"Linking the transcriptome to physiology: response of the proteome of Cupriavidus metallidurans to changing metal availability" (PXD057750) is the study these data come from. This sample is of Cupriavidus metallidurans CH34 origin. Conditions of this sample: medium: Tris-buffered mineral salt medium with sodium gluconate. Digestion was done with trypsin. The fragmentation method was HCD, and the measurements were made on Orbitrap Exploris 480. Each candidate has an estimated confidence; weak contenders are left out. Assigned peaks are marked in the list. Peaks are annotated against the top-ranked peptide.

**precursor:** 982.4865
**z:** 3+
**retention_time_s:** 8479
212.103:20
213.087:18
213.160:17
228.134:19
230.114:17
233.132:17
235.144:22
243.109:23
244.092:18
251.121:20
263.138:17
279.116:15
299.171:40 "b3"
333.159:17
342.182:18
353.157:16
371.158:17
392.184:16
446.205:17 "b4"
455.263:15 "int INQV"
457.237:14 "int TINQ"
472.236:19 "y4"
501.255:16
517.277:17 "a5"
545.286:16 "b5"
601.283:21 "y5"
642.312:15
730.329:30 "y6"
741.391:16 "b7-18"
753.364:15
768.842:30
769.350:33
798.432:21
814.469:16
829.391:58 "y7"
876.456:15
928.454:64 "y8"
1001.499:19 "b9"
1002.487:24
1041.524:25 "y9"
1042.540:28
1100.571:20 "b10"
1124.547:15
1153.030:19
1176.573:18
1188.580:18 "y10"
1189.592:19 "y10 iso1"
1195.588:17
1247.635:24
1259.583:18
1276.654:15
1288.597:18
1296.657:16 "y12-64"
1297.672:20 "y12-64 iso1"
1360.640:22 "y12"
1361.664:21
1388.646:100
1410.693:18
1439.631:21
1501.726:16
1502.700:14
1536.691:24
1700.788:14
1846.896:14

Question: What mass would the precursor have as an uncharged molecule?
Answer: Evaluating 3 × (m/z − 1.00728) gives 2944.438 Da.

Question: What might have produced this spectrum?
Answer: LGQM(ox)VTINQVLDQETAM(ox)IVVEEMGHK
Assignment confidence: confident, 99%
Alternative assignments: none

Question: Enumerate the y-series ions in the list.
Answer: y4, y5, y6, y7, y8, y9, y10 and y12.

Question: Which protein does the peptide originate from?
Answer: Translation initiation factor IF-2 (infB, Q1LLR6), residues 427 to 452.

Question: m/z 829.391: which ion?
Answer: m/z 829.391 is due to y7, that is, the last 7 residues (VEEMGHK), charge 1+.

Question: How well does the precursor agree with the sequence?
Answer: The calculated value is m/z 982.4854, and the resulting error is +1.1 ppm.